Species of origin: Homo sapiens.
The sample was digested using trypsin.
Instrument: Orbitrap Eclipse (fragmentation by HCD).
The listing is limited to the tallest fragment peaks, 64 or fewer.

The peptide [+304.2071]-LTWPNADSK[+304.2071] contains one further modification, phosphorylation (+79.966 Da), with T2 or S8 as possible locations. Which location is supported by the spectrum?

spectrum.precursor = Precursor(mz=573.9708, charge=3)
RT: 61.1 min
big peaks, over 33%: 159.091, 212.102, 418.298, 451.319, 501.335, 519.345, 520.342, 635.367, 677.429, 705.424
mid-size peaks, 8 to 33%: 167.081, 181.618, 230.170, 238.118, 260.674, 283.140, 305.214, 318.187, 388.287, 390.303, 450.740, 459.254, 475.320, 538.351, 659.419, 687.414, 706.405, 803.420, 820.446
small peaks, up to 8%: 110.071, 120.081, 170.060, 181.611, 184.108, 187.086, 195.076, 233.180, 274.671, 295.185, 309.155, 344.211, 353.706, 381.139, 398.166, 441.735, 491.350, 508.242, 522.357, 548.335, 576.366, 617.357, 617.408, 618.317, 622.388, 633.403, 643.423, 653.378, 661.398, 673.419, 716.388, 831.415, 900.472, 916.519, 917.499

On the basis of b2 at 519.345, y2 at 618.317 and b3 at 705.424, the site that fits is S8, not T2. Position of the modification: S8. Written out: [+304.2071]-LTWPNADS[+79.9663]K[+304.2071].

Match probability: 0.99
What each peak is:
- 451.319: y1
- 618.317: y2
- 508.242: y6++
- 418.298: b1
- 519.345: b2
- 705.424: b3
- 916.519: b5
- 520.342: y2-H3PO4
- 260.674: y2-H3PO4++
- 635.367: y3-H3PO4
- 318.187: y3-H3PO4++
- 706.405: y4-H3PO4
- 353.706: y4-H3PO4++
- 820.446: y5-H3PO4
- 917.499: y6-H3PO4
- 459.254: y6-H3PO4++
- 501.335: b2-H2O
- 687.414: b3-H2O
- 390.303: a1
- 491.350: a2
- 677.429: a3
- 184.108: internal-PN-CO
- 212.102: internal-PN
- 283.140: internal-PNA
- 398.166: internal-PNAD
- 159.091: imm. W
- 305.214: intact tag